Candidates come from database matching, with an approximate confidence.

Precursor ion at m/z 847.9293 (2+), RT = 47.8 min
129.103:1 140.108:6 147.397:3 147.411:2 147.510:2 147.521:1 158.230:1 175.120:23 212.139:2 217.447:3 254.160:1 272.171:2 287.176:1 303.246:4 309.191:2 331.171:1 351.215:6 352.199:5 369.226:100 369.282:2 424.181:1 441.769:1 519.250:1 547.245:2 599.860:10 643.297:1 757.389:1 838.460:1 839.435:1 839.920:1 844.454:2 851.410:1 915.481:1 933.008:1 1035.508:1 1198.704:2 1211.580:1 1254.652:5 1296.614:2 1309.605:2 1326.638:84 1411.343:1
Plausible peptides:
  SSRSEIK[Propionyl]GFYDPPR [good]
Modifications: propionylation on K7; Formula: C75H115N21O24; Share of listed intensity explained: 80%; Bonds covered: 7 of 13; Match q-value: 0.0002; Protein match: Heterogeneous nuclear ribonucleoprotein H3 (HNRNPH3, P31942); Organism: Homo sapiens; Neutral mass: 1693.844 Da
Peak annotations:
175.120,y1
254.160,y2-H2O
272.171,y2
331.171,b3
351.215,y3-H2O
352.199,y3-NH3
369.226,y3
519.250,a5
547.245,b5
643.297,b6-NH3
844.454,b7
851.410,y7
1035.508,y8
1309.605,b11-NH3
1326.638,b11

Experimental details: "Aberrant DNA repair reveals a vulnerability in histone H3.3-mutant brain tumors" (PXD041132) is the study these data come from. Biological source: Homo sapiens. Sample conditions: strain: U2OS; material: cells (histone gel bands from total extract). Protease for the digest: trypsin. Note that the data were acquired on Q Exactive HF with HCD fragmentation.